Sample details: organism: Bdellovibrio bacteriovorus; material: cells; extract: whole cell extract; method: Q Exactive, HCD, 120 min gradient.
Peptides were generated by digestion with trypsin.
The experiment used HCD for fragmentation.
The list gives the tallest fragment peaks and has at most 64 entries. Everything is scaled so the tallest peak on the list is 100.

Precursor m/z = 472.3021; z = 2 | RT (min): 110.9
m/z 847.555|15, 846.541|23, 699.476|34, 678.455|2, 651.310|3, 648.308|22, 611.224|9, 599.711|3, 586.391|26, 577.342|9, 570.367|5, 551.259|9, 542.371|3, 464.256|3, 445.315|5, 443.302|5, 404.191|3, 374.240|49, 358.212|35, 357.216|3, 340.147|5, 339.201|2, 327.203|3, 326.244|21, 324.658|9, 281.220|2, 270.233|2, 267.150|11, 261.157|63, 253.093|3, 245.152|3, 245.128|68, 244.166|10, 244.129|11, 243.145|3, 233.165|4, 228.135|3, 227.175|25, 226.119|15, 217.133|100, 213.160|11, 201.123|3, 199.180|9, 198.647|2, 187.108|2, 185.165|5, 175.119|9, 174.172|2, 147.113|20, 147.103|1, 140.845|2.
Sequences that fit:
1. PFLLVINK	99%
Modified residues: none
Monoisotopic mass: 942.5902 Da
Error: -0.6 ppm
Explained intensity: 75%
Bond coverage: 6 of 7
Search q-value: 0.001
Neutral mass: 942.590 Da
Fragment assignments: {"y1": 147.113, "y2": 261.157, "y3": 374.240, "y5": 586.391, "y6": 699.476, "y7": 846.541, "b2": 245.128, "b3": 358.212, "b5": 570.367, "y2-H2O": 243.145, "y2-NH3": 244.129, "y3-NH3": 357.216, "a2": 217.133, "a5": 542.371, "internal LV-CO": 185.165, "internal LL-CO": 199.180, "internal LV": 213.160, "internal LL": 227.175, "internal IN": 228.135, "internal LLV": 326.244, "internal VIN": 327.203}